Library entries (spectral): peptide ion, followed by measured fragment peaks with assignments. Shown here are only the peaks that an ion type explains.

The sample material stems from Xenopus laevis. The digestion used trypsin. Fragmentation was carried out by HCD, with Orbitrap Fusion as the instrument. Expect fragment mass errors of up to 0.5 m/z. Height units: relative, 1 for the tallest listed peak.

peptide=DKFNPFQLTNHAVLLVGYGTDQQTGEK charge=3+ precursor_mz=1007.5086
129.1:0.32 y1-H2O
136.0:0.23 immonium Y
147.1:0.09 y1
226.2:0.22 b2-H2O
244.2:0.31 b2
333.2:0.08 y3
373.2:0.21 b3-H2O
391.2:0.20 b3
434.3:0.08 y4
488.1:0.14 b4-NH3
505.2:0.19 b4
506.2:0.08 b4 isotope
546.4:0.08 b9 2+
562.3:0.07 y5
672.0:0.33 b11 2+
690.3:0.25 y6
707.5:0.81 b12 2+
757.0:0.79 b13 2+
805.5:0.32 y7
813.6:0.95 b14 2+
860.4:0.16 b7-NH3
870.2:0.42 b15 2+
906.4:0.13 y8
919.8:0.21 b16 2+
963.4:0.48 y9
964.4:0.26 y9 isotope
990.5:0.13 b8
1001.8:0.17 p-H2O 3+
1126.5:0.31 y10
1127.4:0.16 y10 isotope
1183.4:1.00 y11
1184.5:0.73 y11 isotope
1282.6:0.47 y12
1283.6:0.35 y12 isotope
1315.9:0.11 y24 2+
1395.7:0.27 y13
1413.6:0.06 b12
1508.8:0.25 y14
1509.7:0.20 y14 isotope
1608.7:0.08 b14-NH3
1625.9:0.03 b14
Certainty: 0.99